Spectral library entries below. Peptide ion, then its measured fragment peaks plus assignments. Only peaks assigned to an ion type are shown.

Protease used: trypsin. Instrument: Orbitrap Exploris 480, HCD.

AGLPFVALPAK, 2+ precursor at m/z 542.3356
120.0818 8 imm(F)
129.0671 4 b2
129.1033 8 y1-H2O
130.0875 5 y1-NH3
141.1046 3 internal PA-CO
147.1143 10 y1
169.0988 4 internal PA
211.1460 3 internal LP
217.1346 33 internal PF-CO
242.1517 9 b3
245.1297 30 internal PF
315.2045 50 y3
344.2008 16 internal PFV
415.2365 26 internal GLPF
421.7628 100 y8^2
428.2892 11 y4
499.3273 26 y5
528.3207 22 internal PFVAL
598.3953 57 y6
625.3733 4 internal PFVALP
656.3762 2 b7
745.4637 41 y7
842.5174 63 y8
Match probability: 99%

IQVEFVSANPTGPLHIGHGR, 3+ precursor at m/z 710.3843
120.0815 30 imm(F)
175.1193 13 y1
225.1243 20 b2-NH3
229.1194 13 internal VE
242.1511 100 b2
341.2226 17 b3
376.1888 16 internal VEF
426.2206 25 y4
539.3073 12 y5
571.3171 43 y11^2
628.3409 19 y12^2
676.3730 12 y6
707.3756 57 y14^2
756.9113 33 y15^2
830.4474 27 y16^2
894.9688 35 y17^2
943.5327 20 y9
944.5052 60 y18^2
1141.6279 68 y11
1255.6735 15 y12
1413.7557 14 y14
Match probability: 99%

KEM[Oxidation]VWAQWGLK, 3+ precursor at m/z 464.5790
101.0713 10 imm(Q)
129.1026 28 y1-H2O
130.0860 12 y1-NH3
147.1132 23 y1
159.0925 100 imm(W)
260.1990 12 y2
317.2186 26 y3
345.6708 13 b5^2
405.1830 16 b3
476.2561 17 a4
503.3004 52 y4
504.2437 47 b4
614.3383 28 y5-NH3
631.3580 24 y5
685.3728 14 y6-NH3
690.3294 18 b5
Match probability: 99%